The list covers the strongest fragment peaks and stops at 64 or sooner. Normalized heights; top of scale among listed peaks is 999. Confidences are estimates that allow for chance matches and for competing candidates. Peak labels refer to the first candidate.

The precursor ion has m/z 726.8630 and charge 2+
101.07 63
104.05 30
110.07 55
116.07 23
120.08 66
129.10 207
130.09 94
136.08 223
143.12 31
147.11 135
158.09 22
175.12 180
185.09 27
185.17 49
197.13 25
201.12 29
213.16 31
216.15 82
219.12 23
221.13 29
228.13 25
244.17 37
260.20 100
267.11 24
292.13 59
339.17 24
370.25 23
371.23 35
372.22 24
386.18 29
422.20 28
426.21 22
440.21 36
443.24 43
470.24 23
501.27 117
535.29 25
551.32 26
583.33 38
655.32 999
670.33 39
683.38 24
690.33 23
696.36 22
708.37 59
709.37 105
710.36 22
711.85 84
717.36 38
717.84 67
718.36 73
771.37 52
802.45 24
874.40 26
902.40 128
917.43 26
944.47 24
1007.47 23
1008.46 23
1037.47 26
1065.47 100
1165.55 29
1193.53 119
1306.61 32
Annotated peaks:
147.11: y1
260.20: y2
551.32: y4
670.33: y11^2
470.24: b4
771.37: b7
386.18: b7^2
902.40: b8
1065.47: b9
1193.53: b10
1306.61: b11
129.10: y1-18
130.09: y1-17
370.25: y3-18
371.23: y3-17
1165.55: y10-18
874.40: a8
1037.47: a9
718.36: precursor-17^2
101.07: imm Q
104.05: imm M
136.08: imm Y
Top candidate: [Delta:H(2)C(2)]-SRAEAETMYQIK
Assignment confidence: 0.80
Measured neutral mass: 1451.711 Da

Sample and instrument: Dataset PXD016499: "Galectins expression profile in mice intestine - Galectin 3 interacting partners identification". In terms of species, the sample is from Mus musculus. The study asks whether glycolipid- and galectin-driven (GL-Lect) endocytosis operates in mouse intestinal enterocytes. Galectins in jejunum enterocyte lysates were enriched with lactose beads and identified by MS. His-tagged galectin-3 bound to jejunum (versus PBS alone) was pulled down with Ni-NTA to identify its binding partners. Sample conditions: strain: C57BL/6; material: jejunum enterocytes. Digestion was done with trypsin. Fragment ions were generated by HCD.